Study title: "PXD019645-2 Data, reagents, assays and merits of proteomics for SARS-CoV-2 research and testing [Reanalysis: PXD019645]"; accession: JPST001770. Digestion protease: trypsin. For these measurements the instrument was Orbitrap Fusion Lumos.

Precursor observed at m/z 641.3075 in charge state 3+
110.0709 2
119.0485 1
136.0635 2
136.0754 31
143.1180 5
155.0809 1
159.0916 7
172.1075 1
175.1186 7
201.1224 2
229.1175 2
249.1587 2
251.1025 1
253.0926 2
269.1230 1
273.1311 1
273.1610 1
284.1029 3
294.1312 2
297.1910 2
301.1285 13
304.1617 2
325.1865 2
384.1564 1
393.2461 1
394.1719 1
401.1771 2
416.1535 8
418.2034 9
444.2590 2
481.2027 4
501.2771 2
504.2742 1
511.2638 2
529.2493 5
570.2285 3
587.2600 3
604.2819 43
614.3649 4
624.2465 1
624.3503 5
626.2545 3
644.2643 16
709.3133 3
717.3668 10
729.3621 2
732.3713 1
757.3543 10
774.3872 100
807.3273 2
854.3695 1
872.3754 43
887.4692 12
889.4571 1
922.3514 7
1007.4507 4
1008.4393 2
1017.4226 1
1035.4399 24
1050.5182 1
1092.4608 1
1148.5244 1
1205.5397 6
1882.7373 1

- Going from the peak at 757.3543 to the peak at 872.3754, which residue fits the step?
  The residue matching the gap of 115.0211 is aspartate (D), residue mass 115.0269.

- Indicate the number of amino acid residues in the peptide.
  Peptide length = 15 residues.

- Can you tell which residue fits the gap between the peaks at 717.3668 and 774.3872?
  Difference 57.0204, in line with glycine (G) (residue mass 57.0215).

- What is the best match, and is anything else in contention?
  YHDLDIDYIGIWNER, 0.99

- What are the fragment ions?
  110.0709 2 H immonium
119.0485 1 ?
136.0635 2 ?
136.0754 31 Y immonium
143.1180 5 ?
155.0809 1 ?
159.0916 7 W immonium
172.1075 1 ?
175.1186 7 y1
201.1224 2 int(DL-CO)
229.1175 2 int(DL)
249.1587 2 ?
251.1025 1 ?
253.0926 2 int(HD)
269.1230 1 ?
273.1311 1 a2
273.1610 1 ?
284.1029 3 ?
294.1312 2 y4-NH3(2+)
297.1910 2 ?
301.1285 13 b2
304.1617 2 y2
325.1865 2 ?
384.1564 1 ?
393.2461 1 ?
394.1719 1 ?
401.1771 2 y3-NH3
416.1535 8 b3
418.2034 9 y3
444.2590 2 ?
481.2027 4 int(HDLD)
501.2771 2 ?
504.2742 1 ?
511.2638 2 ?
529.2493 5 ?
570.2285 3 ?
587.2600 3 y4-NH3
604.2819 43 y4
614.3649 4 ?
624.2465 1 ?
624.3503 5 ?
626.2545 3 b5-H2O
644.2643 16 b5
709.3133 3 ?
717.3668 10 y5
729.3621 2 ?
732.3713 1 ?
757.3543 10 b6
774.3872 100 y6
807.3273 2 ?
854.3695 1 b7-H2O
872.3754 43 b7
887.4692 12 y7
889.4571 1 ?
922.3514 7 ?
1007.4507 4 a8
1008.4393 2 ?
1017.4226 1 b8-H2O
1035.4399 24 b8
1050.5182 1 ?
1092.4608 1 ?
1148.5244 1 b9
1205.5397 6 b10
1882.7373 1 ?

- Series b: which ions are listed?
  b2, b3, b5, b6, b7, b8, b9 and b10.